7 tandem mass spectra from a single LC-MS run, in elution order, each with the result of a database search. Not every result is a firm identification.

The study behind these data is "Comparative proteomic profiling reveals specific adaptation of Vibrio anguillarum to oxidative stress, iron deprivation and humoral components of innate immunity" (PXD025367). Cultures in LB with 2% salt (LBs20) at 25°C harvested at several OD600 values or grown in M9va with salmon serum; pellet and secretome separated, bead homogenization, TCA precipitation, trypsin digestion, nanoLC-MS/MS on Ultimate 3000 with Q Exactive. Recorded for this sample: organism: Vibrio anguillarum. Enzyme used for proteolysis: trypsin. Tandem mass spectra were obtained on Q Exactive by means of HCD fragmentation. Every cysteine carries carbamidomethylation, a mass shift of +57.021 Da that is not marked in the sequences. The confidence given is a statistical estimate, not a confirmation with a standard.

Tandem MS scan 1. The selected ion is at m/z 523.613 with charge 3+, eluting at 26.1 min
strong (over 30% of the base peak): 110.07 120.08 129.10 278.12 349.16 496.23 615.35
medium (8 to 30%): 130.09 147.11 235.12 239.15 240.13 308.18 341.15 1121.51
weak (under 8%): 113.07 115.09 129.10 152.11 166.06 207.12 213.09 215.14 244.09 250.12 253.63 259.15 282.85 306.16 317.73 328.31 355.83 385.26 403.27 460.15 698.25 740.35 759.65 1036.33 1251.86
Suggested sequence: (+43.01)-PHAFPFLTPDQKK
How sure: strong, 85%
Also possible: another sequence or form - very weak, 15%
Molecular formula: C74H109N19O19; Theoretical neutral mass: 1567.8147 Da; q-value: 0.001; Precursor neutral mass: 1567.817 Da
Ion assignments:
110.07 → imm H
113.07 → a1
120.08 → imm F
129.10 → y1-H2O
130.09 → y1-NH3
147.11 → y1
213.09 → internal PD
215.14 → internal LT
244.09 → internal DQ
278.12 → b2
308.18 → y5++
341.15 → internal PDQ
349.16 → b3
385.26 → y3-H2O
403.27 → y3
496.23 → b4
615.35 → y5
740.35 → b6

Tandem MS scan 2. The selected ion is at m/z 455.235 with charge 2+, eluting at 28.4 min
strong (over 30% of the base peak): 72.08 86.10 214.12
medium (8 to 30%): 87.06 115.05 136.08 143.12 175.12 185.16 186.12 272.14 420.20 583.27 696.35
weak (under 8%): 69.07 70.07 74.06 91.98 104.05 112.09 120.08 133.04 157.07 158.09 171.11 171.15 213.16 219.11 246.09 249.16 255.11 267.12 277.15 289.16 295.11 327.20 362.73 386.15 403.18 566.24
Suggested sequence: (+43.01)-AVIYMNR
How sure: strong, 90%
Molecular formula: C39H64N12O11S; Theoretical neutral mass: 908.4538 Da; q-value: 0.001; Precursor neutral mass: 908.455 Da
Ion assignments:
72.08 → imm V
86.10 → imm L/I
87.06 → a1
104.05 → imm M
112.09 → imm R-NH3
115.05 → b1
136.08 → imm Y
158.09 → y1-NH3
175.12 → y1
185.16 → internal VI-CO
186.12 → a2
213.16 → internal VI
214.12 → b2
246.09 → internal MN
249.16 → internal IY-CO
267.12 → internal YM-CO
272.14 → y2-NH3
277.15 → internal IY
289.16 → y2
295.11 → internal YM
327.20 → b3
403.18 → y3-NH3
420.20 → y3
566.24 → y4-NH3
583.27 → y4
696.35 → y5

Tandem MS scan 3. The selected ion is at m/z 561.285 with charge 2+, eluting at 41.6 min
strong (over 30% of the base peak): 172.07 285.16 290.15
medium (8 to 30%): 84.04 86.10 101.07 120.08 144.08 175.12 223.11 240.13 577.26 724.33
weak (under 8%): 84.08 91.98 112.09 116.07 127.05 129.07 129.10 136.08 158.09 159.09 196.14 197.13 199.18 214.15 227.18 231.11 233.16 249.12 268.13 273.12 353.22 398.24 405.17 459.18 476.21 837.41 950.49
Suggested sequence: (+43.01)-QLLFTADDR
How sure: strong, 90%
Molecular formula: C48H76N14O17; Theoretical neutral mass: 1120.5513 Da; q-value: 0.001; Precursor neutral mass: 1120.555 Da
Ion assignments:
84.04 → imm Q-NH3
86.10 → imm L/I
101.07 → imm Q
112.09 → imm R-NH3
120.08 → imm F
144.08 → a1
158.09 → y1-NH3
172.07 → b1
175.12 → y1
199.18 → internal LL-CO
227.18 → internal LL
231.11 → internal FT-H2O
249.12 → internal FT
268.13 → b2-NH3
273.12 → y2-NH3
285.16 → b2
290.15 → y2
398.24 → b3
405.17 → y3
459.18 → y4-NH3
476.21 → y4
577.26 → y5
724.33 → y6
837.41 → y7
950.49 → y8

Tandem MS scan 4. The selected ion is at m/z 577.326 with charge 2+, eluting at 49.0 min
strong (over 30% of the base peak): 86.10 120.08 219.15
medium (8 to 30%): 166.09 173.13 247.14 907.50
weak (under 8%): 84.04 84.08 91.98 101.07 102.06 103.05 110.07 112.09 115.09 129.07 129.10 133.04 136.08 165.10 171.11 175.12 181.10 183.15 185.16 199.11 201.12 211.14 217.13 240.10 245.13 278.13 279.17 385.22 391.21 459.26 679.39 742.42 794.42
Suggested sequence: FVIDRPFLF
How sure: very strong, 98%
Molecular formula: C59H84N12O12; Theoretical neutral mass: 1152.6332 Da; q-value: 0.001; Precursor neutral mass: 1152.637 Da
Ion assignments:
86.10 → imm L/I
112.09 → imm R-NH3
120.08 → imm F
166.09 → y1
217.13 → internal PF-CO
219.15 → a2
245.13 → internal PF
247.14 → b2
279.17 → y2
385.22 → internal IDR
679.39 → y5
794.42 → y6
907.50 → y7

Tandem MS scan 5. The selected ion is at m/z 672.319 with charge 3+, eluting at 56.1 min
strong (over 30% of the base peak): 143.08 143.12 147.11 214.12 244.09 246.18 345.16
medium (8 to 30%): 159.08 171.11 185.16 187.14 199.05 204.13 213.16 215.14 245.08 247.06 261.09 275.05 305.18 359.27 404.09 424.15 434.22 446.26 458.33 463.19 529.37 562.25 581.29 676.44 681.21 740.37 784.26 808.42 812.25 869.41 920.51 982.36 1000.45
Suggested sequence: AGDADGDGMLGLDEFAVLVK plus a sodium ion in place of a proton (+21.982 Da), site not determined
How sure: weak, 45%
Also possible: AGDADGDGMIGIDEFAVLVK with a sodium ion in place of a proton (+21.982 Da) (unlocalised) - weak, 45%
Precursor neutral mass: 2013.935 Da
Ion assignments, assuming the first:
147.11 → y1
244.09 → b3
246.18 → y2
359.27 → y3
458.33 → y4
529.37 → y5
676.44 → y6
681.21 → b8
784.26 → a9
812.25 → b9
920.51 → y8
982.36 → b11

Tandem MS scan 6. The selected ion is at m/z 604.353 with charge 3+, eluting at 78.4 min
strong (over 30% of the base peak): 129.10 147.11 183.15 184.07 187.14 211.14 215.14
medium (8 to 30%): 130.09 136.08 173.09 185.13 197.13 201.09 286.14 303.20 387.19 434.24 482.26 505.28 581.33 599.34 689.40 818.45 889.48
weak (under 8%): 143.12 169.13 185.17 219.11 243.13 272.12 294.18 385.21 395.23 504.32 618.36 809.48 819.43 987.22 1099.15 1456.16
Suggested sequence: TLGDLVPLIAEALAMGVK
How sure: very strong, 99%
Molecular formula: C82H143N19O24S; Theoretical neutral mass: 1810.0274 Da; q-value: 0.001; Precursor neutral mass: 1810.037 Da
Ion assignments:
129.10 → y1-H2O
130.09 → y1-NH3
147.11 → y1
173.09 → internal AE-CO
183.15 → internal PL-CO
185.13 → internal IA
187.14 → a2
197.13 → b2-H2O
201.09 → internal AE
211.14 → internal PL
215.14 → b2
272.12 → internal AEA
286.14 → internal LGD
303.20 → y3
385.21 → internal GDLV
387.19 → b4
434.24 → y4
482.26 → b5-H2O
505.28 → y5
581.33 → b6-H2O
599.34 → b6
618.36 → y6
689.40 → y7
809.48 → b8
818.45 → y8
889.48 → y9

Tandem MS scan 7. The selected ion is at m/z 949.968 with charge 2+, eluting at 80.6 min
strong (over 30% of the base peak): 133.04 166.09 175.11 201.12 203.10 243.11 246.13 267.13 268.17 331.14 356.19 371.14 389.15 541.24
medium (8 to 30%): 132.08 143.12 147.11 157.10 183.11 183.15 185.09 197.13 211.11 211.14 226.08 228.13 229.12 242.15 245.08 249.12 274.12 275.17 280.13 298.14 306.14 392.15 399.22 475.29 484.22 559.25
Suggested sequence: EVCLGIDEFINQITTF
How sure: strong, 90%
Molecular formula: C85H131N19O28S; Theoretical neutral mass: 1897.9132 Da; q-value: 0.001; Precursor neutral mass: 1897.921 Da
Ion assignments:
133.04 → imm C(cam)
166.09 → y1
201.12 → a2
211.11 → b2-H2O
229.12 → b2
249.12 → y2-H2O
267.13 → y2
331.14 → internal CLG
356.19 → internal INQ
371.14 → b3-H2O
389.15 → b3
392.15 → internal DEF
399.22 → internal LGID
484.22 → b4-H2O
541.24 → b5-H2O
559.25 → b5